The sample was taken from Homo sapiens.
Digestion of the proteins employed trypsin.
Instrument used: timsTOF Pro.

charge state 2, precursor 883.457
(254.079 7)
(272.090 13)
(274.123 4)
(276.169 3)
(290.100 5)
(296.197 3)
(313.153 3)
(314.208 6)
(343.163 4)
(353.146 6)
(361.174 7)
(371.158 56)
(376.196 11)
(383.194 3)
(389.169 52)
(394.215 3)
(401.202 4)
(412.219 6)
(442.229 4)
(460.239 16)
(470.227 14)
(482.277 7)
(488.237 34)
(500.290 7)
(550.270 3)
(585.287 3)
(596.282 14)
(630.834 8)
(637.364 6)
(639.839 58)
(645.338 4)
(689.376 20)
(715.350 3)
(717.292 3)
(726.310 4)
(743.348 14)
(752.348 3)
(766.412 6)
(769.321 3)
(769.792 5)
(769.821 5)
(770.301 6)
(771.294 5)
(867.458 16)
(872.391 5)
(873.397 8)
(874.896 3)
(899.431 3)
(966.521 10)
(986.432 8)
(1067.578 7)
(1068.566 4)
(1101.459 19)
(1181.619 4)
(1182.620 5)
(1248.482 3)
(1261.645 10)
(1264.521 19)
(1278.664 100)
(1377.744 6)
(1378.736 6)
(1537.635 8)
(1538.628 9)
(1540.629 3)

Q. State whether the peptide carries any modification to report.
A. No.

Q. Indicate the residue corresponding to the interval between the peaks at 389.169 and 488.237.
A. Difference 99.068, in line with valine (V) (residue mass 99.068).

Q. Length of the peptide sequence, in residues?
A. Length: 16 residues.

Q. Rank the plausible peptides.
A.
- DSSVVPNTVTEFTITR - very high

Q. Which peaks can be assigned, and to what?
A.
1278.664,y11
639.839,y11^2
371.158,b4-H2O
389.169,b4
488.237,b5
689.376,y12^2
460.239,a5
867.458,y7
470.227,b5-H2O
272.090,b3-H2O
1261.645,y11-NH3
966.521,y8
630.834,y11-H2O^2
1067.578,y9
361.174,a4
637.364,y5
1378.736,y12 13C
766.412,y6
412.219,internal VPNT
1377.744,y12
290.100,b3
1182.620,y10 13C
1181.619,y10
313.153,internal PNT
585.287,b6
276.169,y2
296.197,internal VVP